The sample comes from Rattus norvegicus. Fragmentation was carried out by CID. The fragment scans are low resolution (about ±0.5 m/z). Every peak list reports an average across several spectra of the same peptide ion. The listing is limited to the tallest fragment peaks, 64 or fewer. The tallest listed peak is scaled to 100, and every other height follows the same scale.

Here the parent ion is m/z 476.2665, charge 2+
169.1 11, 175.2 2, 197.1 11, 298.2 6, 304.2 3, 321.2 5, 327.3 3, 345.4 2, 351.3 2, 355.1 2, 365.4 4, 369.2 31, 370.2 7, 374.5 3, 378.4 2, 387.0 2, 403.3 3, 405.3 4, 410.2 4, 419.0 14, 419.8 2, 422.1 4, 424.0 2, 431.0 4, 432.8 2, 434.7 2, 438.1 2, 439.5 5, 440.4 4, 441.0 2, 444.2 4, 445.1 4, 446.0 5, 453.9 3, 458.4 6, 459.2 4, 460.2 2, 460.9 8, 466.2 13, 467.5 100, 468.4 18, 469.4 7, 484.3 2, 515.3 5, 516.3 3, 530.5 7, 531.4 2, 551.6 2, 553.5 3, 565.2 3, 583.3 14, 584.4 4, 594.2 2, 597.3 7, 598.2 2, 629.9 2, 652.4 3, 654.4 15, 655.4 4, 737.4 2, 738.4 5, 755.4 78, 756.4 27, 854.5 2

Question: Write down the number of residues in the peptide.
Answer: The peptide is 9 residues long.

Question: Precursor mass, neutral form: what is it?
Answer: Using (m/z − 1.00728) × 2, the mass is 950.518 Da.

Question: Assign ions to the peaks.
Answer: 369.2 -> y3; 597.3 -> y5; 654.4 -> y6; 755.4 -> y7; 854.5 -> y8; 197.1 -> b2; 298.2 -> b3; 484.3 -> b5; 583.3 -> b6; 737.4 -> y7-H2O; 738.4 -> y7-NH3; 419.0 -> y8-H2O++; 466.2 -> b5-H2O; 565.2 -> b6-H2O; 169.1 -> a2; 652.4 -> a7; 467.5 -> parent-H2O++; 370.2 -> y3 isotope; 584.4 -> b6 isotope; 598.2 -> y5 isotope; 655.4 -> y6 isotope; 756.4 -> y7 isotope

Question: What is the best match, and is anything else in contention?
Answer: PVTGEVPPR (very strong)

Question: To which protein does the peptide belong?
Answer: Hemopexin (Hpx, P20059), residues 210 to 218.